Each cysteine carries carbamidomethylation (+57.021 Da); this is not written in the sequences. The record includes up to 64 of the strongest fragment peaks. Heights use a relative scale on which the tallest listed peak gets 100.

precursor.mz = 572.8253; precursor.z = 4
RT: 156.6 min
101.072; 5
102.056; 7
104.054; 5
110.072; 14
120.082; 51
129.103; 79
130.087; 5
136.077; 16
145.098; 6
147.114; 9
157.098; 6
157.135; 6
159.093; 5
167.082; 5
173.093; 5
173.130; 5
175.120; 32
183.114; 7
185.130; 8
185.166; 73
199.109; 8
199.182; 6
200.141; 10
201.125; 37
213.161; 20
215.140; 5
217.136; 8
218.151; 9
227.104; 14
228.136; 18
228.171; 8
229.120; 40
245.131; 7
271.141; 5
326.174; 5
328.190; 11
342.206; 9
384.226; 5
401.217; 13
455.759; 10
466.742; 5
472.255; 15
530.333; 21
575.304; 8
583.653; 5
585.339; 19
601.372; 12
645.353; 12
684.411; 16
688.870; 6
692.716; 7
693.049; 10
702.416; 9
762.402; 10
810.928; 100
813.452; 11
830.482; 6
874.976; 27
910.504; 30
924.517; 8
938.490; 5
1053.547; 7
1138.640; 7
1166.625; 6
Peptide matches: no peptide assigned
Measured neutral mass: 2287.272 Da

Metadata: Sample: Candida albicans. Isolated mitochondria; filter-aided sample preparation with trypsin digestion on 30 kDa spin filters; LC-MS/MS on an LTQ Orbitrap Elite. enzyme=trypsin. The instrument was LTQ Orbitrap Elite, and the fragmentation method was HCD.